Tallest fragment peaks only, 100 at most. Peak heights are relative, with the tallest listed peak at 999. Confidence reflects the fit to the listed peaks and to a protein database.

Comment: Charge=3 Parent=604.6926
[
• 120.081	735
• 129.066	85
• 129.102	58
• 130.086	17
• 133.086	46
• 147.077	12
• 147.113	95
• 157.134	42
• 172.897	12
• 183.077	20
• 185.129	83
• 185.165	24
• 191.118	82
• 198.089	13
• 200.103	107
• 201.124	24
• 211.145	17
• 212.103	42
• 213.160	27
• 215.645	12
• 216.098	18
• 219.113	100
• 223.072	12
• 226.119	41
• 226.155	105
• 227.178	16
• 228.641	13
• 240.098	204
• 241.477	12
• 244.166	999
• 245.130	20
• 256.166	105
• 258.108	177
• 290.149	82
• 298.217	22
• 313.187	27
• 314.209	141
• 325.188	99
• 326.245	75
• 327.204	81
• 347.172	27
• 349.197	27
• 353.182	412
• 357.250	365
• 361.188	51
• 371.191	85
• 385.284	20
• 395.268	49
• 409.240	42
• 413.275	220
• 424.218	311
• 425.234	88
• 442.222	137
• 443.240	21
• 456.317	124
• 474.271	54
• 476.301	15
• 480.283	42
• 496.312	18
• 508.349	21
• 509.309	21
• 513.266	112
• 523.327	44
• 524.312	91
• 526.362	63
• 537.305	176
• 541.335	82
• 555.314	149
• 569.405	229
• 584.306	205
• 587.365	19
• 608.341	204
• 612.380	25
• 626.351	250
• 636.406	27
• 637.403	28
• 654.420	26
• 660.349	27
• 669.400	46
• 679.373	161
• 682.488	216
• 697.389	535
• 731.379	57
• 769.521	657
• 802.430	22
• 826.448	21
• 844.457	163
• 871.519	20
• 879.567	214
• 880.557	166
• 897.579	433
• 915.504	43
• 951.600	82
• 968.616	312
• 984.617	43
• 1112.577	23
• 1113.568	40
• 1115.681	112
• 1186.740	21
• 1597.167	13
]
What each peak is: 147.11 y1; 244.17 y2; 357.25 y3; 456.32 y4; 569.41 y5; 682.49 y6; 769.52 y7; 897.58 y8; 968.62 y9; 1115.68 y10; 258.11 b2; 371.19 b3; 555.31 b5; 626.35 b6; 697.39 b7; 844.46 b8; 915.50 b9; 129.10 y1-H2O; 130.09 y1-NH3; 226.16 y2-H2O; 879.57 y8-H2O; 880.56 y8-NH3; 951.60 y9-NH3; 476.30 y9-NH3++; 240.10 b2-H2O; 353.18 b3-H2O; 424.22 b4-H2O; 537.31 b5-H2O; 608.34 b6-H2O; 679.37 b7-H2O; 826.45 b8-H2O; 1112.58 b11-H2O; 1113.57 b11-NH3; 157.13 int(LA-CO); 185.13 int(LA); 185.17 int(LV-CO); 191.12 int(AF-CO); 198.09 int(QS-H2O); 200.10 int(AQ); 201.12 int(SL); 211.15 int(IP); 213.16 int(LV); 216.10 int(QS); 219.11 int(AF); 256.17 int(AIA); 290.15 int(AAF); 313.19 int(QLA); 314.21 int(SLL); 326.25 int(LLV); 327.20 int(AIAA); 347.17 int(FAQ); 361.19 int(AAFA); 413.28 int(SLLV); 120.08 immonium F
Rank 1: EQLAIAAFAQSLLVIPK
Assignment confidence: near certain, 99%
Modifications: none; Calculated monoisotopic mass: 1811.0557 Da; Matched intensity: 82%; Neutral mass: 1811.056 Da

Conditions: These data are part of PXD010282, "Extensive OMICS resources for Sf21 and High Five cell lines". The study covers Spodoptera frugiperda and Trichoplusia ni. The protease here was trypsin. Peaks come from MaxQuant's processed lists, in which most multiply charged fragments are given as 1+.